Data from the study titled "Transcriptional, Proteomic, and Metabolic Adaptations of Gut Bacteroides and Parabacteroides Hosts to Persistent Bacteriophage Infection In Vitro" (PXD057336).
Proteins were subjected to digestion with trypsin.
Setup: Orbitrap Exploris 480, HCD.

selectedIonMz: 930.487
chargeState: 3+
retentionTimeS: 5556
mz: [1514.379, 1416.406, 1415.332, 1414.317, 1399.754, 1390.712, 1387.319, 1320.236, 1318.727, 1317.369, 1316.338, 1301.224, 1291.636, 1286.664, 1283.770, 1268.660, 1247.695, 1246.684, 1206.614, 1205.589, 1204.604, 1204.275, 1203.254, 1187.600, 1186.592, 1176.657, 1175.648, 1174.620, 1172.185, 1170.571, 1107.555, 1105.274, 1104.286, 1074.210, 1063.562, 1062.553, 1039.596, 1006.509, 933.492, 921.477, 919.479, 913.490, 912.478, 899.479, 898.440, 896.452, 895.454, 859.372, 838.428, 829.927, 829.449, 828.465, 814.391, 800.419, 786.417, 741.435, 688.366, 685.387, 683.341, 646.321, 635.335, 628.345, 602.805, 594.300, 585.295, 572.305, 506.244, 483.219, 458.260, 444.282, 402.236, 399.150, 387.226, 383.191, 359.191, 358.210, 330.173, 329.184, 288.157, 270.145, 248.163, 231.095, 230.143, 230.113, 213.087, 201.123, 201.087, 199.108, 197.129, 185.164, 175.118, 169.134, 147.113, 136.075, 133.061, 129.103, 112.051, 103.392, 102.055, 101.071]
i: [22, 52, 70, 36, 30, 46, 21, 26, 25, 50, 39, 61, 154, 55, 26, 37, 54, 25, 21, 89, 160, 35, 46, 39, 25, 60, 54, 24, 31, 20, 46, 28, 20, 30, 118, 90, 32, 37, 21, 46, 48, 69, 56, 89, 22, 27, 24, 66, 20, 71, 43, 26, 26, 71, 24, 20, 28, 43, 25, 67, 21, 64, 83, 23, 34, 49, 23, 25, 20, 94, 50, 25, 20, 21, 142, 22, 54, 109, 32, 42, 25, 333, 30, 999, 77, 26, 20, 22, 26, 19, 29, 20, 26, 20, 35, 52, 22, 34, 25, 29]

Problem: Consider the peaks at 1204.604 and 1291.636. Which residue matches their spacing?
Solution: Difference 87.032, in line with serine (S) (residue mass 87.032).

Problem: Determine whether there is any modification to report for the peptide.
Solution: The answer is no.

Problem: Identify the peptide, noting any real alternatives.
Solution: SSLVNALTGQDTVIVSPTSGTTTDPVTK
Estimated confidence: 0.98

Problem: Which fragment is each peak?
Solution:
- immonium Q, 101.071
- y1-H2O, 129.103
- y1, 147.113
- y2, 248.163
- b3-H2O, 270.145
- b3, 288.157
- b4, 387.226
- y4, 444.282
- b6, 572.305
- y12-NH3++, 594.300
- y12++, 602.805
- y13++, 646.321
- b7, 685.387
- y9, 919.479
- y10, 1006.509
- y11, 1107.555
- b12-NH3, 1170.571
- y12-H2O, 1186.592
- b12, 1187.600
- y12, 1204.604
- b13-H2O, 1268.660
- b13, 1286.664
- y13, 1291.636
- y14, 1390.712
- b14, 1399.754

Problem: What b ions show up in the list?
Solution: b3, b4, b6, b7, b12, b13 and b14.